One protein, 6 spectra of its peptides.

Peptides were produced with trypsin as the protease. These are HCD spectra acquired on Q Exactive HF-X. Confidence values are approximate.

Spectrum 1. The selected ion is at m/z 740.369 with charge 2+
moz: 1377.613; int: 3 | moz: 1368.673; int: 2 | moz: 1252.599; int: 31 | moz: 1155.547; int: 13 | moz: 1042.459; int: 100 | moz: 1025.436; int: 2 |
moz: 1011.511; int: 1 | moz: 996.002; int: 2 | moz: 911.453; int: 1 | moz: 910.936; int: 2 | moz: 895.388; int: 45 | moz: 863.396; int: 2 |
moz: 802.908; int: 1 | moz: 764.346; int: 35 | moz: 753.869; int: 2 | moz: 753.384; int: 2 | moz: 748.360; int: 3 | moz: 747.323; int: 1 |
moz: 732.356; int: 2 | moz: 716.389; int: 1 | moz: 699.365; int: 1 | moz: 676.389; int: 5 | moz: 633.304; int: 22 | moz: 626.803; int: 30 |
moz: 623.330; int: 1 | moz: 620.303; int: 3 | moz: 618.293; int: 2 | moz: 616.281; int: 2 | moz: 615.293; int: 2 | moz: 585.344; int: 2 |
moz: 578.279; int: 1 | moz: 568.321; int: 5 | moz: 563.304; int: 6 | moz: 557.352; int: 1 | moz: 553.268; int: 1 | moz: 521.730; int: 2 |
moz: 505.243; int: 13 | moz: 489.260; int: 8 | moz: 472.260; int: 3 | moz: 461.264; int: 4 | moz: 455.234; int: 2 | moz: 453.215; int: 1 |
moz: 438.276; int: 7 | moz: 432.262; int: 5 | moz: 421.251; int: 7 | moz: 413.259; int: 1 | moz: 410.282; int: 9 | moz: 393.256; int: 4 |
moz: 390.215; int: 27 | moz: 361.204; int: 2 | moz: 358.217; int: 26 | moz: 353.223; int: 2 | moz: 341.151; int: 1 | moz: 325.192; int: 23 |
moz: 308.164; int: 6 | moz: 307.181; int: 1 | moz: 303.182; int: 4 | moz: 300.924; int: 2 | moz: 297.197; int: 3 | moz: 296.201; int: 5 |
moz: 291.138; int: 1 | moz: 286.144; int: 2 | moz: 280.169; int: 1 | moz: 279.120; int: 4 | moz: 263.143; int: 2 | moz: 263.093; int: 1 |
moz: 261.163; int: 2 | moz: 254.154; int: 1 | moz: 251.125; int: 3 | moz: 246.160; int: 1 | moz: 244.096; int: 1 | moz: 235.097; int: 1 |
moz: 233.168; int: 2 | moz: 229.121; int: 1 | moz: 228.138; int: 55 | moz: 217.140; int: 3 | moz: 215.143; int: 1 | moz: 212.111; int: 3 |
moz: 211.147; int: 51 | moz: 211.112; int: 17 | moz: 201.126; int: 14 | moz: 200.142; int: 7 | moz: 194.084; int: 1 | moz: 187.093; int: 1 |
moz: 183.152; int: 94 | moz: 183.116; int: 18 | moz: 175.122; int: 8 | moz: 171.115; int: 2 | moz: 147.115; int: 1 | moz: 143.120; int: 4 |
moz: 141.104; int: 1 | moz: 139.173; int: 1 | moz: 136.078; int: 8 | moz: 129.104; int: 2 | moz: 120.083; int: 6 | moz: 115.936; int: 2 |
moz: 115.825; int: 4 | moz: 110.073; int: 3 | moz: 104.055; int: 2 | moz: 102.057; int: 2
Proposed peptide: LNPIFMMQDSGAR
Certainty: very high, 99%
Fragment matches:
imm(M) 104.055
imm(F) 120.083
y(1) 175.122
internal-PI-CO 183.152
a(2) 200.142
b(2)-NH3 211.112
internal-PI 211.147
b(2) 228.138
internal-IF-CO 233.168
internal-MM-CO 235.097
internal-QD 244.096
y(2) 246.160
internal-FM-CO 251.125
internal-IF 261.163
internal-MM 263.093
internal-FM 279.120
a(3) 297.197
y(3) 303.182
b(3)-H2O 307.181
b(3)-NH3 308.164
b(3) 325.192
internal-PIF 358.217
y(4) 390.215
a(4) 410.282
b(4)-NH3 421.251
b(4) 438.276
internal-NPIF 472.260
internal-PIFM 489.260
y(5) 505.243
y(9)²⁺ 521.730
a(5) 557.352
b(5)-NH3 568.321
y(10)²⁺ 578.279
b(5) 585.344
y(6)-H2O 615.293
y(6)-NH3 616.281
y(11)-NH3²⁺ 618.293
internal-PIFMM 620.303
y(11)²⁺ 626.803
y(6) 633.304
b(6)-NH3 699.365
b(6) 716.389
y(7)-NH3 747.323
internal-PIFMMQ 748.360
y(7) 764.346
y(8) 895.388
y(9)-NH3 1025.436
y(9) 1042.459
y(10) 1155.547
y(11) 1252.599
Probably co-isolated: EVGLTDVHLDENGYLMGTVR (3+), giving b(2) 229.121, b(3) 286.144, y(4) 432.262, y(5) 563.304, y(6) 676.389

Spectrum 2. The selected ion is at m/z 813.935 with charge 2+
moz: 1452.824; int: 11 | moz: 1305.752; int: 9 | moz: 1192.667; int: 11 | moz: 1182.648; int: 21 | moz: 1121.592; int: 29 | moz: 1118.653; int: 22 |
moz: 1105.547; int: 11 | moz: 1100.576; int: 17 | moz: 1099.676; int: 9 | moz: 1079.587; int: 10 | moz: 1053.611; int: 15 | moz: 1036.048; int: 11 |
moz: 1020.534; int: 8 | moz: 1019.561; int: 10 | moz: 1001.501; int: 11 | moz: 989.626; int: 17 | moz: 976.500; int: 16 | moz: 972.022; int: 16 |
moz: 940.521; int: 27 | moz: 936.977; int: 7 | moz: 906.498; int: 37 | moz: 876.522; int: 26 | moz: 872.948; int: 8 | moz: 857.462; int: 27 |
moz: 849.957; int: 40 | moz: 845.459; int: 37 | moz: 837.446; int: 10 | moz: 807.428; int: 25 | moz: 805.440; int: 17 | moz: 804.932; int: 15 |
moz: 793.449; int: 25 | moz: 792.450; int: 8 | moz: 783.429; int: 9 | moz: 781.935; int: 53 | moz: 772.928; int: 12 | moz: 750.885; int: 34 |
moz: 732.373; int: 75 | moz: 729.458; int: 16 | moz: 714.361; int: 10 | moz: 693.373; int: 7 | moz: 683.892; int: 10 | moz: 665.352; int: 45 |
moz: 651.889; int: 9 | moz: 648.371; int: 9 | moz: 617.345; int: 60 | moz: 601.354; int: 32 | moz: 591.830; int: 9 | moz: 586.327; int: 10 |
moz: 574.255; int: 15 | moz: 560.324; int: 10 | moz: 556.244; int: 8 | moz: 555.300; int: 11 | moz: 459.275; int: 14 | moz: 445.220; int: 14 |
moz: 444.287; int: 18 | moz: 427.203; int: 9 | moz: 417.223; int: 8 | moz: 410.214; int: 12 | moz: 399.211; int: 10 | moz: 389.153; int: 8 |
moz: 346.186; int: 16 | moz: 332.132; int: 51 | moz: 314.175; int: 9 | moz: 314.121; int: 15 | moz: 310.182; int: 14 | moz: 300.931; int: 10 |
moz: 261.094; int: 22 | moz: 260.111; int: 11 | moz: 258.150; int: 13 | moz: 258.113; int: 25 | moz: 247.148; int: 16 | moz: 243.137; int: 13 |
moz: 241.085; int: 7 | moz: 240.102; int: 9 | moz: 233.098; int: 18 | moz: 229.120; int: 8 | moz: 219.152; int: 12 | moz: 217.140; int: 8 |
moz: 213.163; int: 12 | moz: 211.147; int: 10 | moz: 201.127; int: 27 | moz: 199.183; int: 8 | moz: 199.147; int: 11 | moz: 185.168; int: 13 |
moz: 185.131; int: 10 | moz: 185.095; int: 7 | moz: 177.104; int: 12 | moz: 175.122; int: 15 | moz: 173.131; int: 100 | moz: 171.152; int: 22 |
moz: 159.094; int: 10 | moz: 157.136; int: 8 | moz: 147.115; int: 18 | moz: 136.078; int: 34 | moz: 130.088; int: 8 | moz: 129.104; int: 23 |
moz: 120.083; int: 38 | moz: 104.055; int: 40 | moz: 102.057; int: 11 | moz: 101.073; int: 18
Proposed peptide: EMAIELFKPFVM[+15.9949]R
Certainty: very high, 99%
Fragment matches:
a(1) 102.057
imm(M) 104.055
imm(F) 120.083
y(1) 175.122
a(2) 233.098
b(2) 261.094
b(3)-H2O 314.121
internal-AIE 314.175
b(3) 332.132
a(4) 417.223
b(4)-H2O 427.203
b(4) 445.220
b(5)-H2O 556.244
b(5) 574.255
y(9)²⁺ 591.830
y(5)-CH4SO 601.354
y(10)²⁺ 648.371
y(11)-CH4SO²⁺ 651.889
y(5) 665.352
y(11)²⁺ 683.892
parent-CH4SO²⁺ 781.935
y(6) 793.449
parent-H2O²⁺ 804.932
parent-H2O²⁺ M+1 805.440
y(7)-CH4SO 876.522
y(7) 940.521
y(8) 1053.611
y(9)-CH4SO 1118.653
y(9) 1182.648
Probably co-isolated: SIGFTNEQIFIINKGDILEYK (3+), giving y(1) 147.115, b(2) 201.127, b(3) 258.150, y(2) 310.182, y(7) 837.446, y(9) 1079.587, y(10) 1192.667, y(11) 1305.752, y(12) 1452.824

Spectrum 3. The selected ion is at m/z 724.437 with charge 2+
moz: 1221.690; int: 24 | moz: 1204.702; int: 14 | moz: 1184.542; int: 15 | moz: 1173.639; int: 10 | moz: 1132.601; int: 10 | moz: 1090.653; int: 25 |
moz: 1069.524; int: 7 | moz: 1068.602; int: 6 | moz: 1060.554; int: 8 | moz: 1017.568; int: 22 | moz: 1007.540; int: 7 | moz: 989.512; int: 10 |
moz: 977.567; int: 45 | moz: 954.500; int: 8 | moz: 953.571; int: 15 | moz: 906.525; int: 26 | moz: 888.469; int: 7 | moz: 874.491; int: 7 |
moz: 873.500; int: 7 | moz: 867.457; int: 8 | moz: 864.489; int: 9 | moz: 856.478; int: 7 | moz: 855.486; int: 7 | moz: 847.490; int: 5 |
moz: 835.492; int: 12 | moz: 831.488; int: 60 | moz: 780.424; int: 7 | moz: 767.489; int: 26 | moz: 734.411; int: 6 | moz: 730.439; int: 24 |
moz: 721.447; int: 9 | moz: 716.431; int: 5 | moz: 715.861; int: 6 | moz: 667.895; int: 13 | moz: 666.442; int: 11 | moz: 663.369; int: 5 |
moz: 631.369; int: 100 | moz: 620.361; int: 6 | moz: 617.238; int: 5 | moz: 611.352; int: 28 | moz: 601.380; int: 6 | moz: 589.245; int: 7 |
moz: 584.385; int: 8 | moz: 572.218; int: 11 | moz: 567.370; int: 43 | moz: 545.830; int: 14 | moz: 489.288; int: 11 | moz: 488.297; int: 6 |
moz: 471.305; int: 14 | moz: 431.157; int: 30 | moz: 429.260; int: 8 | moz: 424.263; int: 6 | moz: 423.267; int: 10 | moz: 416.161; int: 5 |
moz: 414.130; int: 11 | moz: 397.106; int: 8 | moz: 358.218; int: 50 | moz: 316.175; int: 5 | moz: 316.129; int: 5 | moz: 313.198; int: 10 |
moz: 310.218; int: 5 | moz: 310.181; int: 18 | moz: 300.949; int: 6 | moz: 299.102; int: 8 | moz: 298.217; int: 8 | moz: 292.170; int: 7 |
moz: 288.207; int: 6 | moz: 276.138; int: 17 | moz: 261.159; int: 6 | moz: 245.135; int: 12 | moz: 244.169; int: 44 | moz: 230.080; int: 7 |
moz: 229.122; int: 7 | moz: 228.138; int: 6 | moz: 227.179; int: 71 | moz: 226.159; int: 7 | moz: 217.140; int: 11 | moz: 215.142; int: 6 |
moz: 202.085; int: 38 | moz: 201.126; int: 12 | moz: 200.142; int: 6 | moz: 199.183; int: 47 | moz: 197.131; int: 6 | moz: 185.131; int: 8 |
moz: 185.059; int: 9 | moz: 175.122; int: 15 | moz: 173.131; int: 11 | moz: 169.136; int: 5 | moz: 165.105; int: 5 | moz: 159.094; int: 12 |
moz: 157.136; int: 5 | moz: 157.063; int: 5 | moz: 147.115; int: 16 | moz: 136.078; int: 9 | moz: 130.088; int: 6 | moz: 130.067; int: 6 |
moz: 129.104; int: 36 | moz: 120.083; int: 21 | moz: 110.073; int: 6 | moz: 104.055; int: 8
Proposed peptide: ILMLAANHILNPK
Certainty: very high, 99%
Fragment matches:
imm(M) 104.055
imm(H) 110.073
y(1)-H2O 129.104
y(1)-NH3 130.088
y(1) 147.115
a(2) 199.183
y(2)-H2O 226.159
b(2) 227.179
y(2) 244.169
internal-MLA 316.175
b(3) 358.218
internal-LMLA 429.260
b(4) 471.305
b(9)²⁺ 489.288
b(10)²⁺ 545.830
y(5) 584.385
y(11)²⁺ 611.352
y(12)²⁺ 667.895
y(6) 721.447
y(7) 835.492
b(8) 864.489
y(8) 906.525
b(9) 977.567
b(10) 1090.653
b(11) 1204.702
y(11) 1221.690
Probably co-isolated: SNNDWTVPM[+15.9949]VIR (2+), giving y(1) 175.122, b(2) 202.085, y(2) 288.207, b(3) 316.129, b(4) 431.157, b(5) 617.238, y(5) 631.369, y(6) 730.439, y(7) 831.488, y(8) 1017.568, y(9) 1132.601

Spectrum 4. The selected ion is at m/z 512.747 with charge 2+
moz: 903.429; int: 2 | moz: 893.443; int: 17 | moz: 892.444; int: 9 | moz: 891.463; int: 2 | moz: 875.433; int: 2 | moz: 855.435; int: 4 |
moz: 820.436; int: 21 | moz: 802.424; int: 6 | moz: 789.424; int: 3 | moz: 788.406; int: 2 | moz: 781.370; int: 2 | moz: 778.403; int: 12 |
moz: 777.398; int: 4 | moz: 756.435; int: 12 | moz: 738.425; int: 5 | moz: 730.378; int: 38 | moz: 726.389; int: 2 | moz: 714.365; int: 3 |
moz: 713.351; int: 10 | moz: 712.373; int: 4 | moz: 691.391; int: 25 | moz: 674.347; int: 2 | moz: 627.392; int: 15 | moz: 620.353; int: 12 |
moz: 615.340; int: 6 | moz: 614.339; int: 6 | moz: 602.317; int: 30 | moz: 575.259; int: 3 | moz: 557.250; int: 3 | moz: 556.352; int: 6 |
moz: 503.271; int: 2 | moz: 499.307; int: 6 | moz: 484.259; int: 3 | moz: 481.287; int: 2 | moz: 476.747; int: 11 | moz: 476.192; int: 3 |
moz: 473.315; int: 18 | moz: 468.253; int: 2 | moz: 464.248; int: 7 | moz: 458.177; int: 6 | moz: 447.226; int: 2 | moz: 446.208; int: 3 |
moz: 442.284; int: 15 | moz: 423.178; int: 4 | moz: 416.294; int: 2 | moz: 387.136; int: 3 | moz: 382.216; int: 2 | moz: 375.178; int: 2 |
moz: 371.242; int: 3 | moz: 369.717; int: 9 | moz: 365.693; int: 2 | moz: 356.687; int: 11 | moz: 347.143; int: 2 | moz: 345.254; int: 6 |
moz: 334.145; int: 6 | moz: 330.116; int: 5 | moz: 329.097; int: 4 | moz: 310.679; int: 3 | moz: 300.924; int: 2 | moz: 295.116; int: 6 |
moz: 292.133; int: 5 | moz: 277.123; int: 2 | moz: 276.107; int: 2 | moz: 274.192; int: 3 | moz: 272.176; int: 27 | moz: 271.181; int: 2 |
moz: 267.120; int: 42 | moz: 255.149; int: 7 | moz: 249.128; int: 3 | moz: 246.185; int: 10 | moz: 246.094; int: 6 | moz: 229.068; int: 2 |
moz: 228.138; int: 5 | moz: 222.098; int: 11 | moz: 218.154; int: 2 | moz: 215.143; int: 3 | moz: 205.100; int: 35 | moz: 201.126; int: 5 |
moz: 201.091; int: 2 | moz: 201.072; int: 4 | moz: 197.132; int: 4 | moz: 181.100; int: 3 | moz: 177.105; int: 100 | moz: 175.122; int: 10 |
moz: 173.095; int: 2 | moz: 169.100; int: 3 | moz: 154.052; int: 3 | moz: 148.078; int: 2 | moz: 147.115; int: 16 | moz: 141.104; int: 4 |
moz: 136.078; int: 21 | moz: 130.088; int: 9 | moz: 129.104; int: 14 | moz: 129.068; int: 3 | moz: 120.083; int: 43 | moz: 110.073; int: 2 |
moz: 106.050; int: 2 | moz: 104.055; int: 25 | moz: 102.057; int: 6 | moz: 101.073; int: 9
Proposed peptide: MYQC[+57.0215]GLPR
Certainty: very high, 99%
Fragment matches:
imm(Q) 101.073
imm(M) 104.055
imm(Y) 136.078
y(1) 175.122
y(2)-NH3 255.149
a(2) 267.120
y(2) 272.176
b(2) 295.116
y(6)²⁺ 365.693
b(3) 423.178
y(4) 442.284
y(7)²⁺ 447.226
y(5) 602.317
y(6)-NH3 713.351
y(6) 730.378
y(7) 893.443

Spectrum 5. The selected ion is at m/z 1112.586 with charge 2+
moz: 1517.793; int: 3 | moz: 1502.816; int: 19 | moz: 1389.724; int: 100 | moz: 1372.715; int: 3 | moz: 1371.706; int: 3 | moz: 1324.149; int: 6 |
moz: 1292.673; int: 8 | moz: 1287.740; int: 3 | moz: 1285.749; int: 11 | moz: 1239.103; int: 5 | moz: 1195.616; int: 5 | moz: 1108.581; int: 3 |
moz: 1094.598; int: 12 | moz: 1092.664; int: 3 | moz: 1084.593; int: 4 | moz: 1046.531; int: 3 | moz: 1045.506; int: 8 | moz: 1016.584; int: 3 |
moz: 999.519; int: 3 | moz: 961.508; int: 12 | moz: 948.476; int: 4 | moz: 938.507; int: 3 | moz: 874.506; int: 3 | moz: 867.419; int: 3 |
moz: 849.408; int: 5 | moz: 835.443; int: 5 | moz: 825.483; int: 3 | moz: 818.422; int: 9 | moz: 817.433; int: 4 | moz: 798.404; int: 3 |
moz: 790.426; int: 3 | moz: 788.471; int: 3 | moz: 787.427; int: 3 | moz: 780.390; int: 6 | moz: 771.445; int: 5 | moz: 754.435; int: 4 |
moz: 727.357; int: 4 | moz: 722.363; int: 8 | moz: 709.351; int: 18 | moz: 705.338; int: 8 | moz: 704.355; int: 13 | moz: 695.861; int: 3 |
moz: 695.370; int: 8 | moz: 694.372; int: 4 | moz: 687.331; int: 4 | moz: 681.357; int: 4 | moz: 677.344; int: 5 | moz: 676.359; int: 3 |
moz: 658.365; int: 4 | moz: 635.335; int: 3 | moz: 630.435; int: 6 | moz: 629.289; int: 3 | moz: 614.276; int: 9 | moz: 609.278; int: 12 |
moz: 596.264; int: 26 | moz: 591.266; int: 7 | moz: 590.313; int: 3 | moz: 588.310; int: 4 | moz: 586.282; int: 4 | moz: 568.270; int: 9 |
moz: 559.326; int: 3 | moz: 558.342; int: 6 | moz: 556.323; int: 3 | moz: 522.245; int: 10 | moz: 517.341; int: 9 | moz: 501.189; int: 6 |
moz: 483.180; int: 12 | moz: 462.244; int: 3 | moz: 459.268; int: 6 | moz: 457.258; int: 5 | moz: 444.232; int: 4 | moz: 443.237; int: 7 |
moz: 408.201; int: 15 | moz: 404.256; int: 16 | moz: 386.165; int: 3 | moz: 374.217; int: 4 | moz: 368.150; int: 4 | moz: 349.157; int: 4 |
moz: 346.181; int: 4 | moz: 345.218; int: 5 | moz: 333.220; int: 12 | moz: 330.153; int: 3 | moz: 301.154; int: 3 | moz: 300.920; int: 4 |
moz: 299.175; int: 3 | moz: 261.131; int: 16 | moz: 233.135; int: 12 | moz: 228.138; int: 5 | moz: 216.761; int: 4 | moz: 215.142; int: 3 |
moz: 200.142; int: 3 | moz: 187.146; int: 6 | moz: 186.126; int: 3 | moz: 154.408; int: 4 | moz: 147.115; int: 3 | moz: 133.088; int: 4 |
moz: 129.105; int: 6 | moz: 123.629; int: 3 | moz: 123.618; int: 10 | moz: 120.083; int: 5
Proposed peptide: M[+15.9949]IFNSILPPSFPYLNEPTK
Certainty: very high, 98%
Fragment matches:
imm(F) 120.083
y(1)-H2O 129.105
y(1) 147.115
internal-LN-CO 200.142
internal-LN 228.138
a(2) 233.135
b(2) 261.131
y(3) 345.218
internal-FNS 349.157
b(3) 408.201
internal-IFNS 462.244
b(4) 522.245
y(5) 588.310
b(5)-H2O 591.266
b(5) 609.278
b(6)-CH4SO 658.365
a(6) 694.372
y(12)²⁺ 695.370
b(6)-H2O 704.355
b(6)-NH3 705.338
b(6) 722.363
b(7)-CH4SO 771.445
b(7)-H2O 817.433
b(7)-NH3 818.422
b(7) 835.443
y(8) 961.508
y(9) 1108.581
y(10) 1195.616
y(11) 1292.673
y(12)-H2O 1371.706
y(12)-H2O M+1 1372.715
y(12) 1389.724
y(13) 1502.816

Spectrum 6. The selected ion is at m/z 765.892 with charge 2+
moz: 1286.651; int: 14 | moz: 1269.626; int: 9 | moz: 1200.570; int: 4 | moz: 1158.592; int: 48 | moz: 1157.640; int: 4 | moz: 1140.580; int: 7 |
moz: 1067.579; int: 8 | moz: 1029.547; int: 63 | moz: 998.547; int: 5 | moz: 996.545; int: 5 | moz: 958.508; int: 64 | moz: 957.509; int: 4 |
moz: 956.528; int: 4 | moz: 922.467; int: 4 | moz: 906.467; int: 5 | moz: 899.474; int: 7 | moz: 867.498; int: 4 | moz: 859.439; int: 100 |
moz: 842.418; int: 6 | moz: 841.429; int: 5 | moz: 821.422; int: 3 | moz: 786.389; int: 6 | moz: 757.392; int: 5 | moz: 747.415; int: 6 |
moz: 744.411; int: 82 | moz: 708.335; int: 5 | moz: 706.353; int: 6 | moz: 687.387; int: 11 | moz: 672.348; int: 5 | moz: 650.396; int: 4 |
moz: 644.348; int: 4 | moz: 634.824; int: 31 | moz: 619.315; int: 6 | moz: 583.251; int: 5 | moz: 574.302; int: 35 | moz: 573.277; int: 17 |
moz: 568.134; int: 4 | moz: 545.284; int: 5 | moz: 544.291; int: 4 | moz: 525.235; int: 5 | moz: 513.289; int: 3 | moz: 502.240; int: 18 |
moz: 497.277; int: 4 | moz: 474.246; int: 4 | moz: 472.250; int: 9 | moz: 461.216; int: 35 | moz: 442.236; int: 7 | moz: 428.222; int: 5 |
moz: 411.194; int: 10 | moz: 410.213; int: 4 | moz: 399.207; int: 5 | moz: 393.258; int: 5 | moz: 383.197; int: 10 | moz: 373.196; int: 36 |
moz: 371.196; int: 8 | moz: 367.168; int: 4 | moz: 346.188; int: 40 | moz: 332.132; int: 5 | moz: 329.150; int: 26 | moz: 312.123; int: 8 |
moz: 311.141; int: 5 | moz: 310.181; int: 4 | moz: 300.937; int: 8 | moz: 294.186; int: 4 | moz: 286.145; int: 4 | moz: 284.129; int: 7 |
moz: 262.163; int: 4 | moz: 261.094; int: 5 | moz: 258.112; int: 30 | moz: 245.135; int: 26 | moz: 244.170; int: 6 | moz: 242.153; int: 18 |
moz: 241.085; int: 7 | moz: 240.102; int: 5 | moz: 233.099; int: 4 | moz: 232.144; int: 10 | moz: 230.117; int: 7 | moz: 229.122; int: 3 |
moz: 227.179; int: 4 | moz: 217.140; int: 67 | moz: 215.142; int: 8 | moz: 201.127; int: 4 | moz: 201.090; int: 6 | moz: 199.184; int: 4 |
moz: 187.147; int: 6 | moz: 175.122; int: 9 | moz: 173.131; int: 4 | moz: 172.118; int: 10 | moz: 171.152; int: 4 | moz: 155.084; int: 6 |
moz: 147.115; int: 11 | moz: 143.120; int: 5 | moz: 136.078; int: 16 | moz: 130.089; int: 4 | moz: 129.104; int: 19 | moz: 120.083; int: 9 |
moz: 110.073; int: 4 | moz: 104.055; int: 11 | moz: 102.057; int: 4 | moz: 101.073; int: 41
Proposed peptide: MLQEAVDGLIDNGR
Certainty: very high, 99%
Fragment matches:
imm(Q) 101.073
imm(E) 102.057
imm(M) 104.055
y(1) 175.122
internal-LI-CO 199.184
internal-EA 201.090
internal-ID-CO 201.127
a(2) 217.140
internal-LI 227.179
internal-ID 229.122
internal-QE-CO 230.117
y(2) 232.144
internal-QE-H2O 240.102
internal-LQ 242.153
b(2) 245.135
internal-QE 258.112
internal-AVD 286.145
internal-QEA-H2O 311.141
internal-QEA 329.150
y(3) 346.188
internal-LQE 371.196
b(3) 373.196
internal-QEAV 428.222
internal-LQEA 442.236
y(4) 461.216
a(4) 474.246
b(4) 502.240
a(5) 545.284
b(5) 573.277
y(5) 574.302
y(12)-H2O²⁺ 634.824
a(6) 644.348
b(6) 672.348
y(6) 687.387
y(7) 744.411
y(8)-H2O 841.429
y(8)-NH3 842.418
y(8) 859.439
y(9) 958.508
y(10) 1029.547
y(11)-H2O 1140.580
y(11) 1158.592
y(12)-NH3 1269.626
y(12) 1286.651

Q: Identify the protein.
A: DNA-directed RNA polymerase subunit beta' (rpoC, P77839, Brochothrix thermosphacta).

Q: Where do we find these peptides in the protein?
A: MLQEAVDGLIDNGR (287-300), MYQCGLPR (352-359), EMAIELFKPFVMR (360-372), ILMLAANHILNPK (471-483), MIFNSILPPSFPYLNEPTK (565-583), LNPIFMMQDSGAR (723-735).

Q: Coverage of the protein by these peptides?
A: 80 of the 1053 residues, or 8%.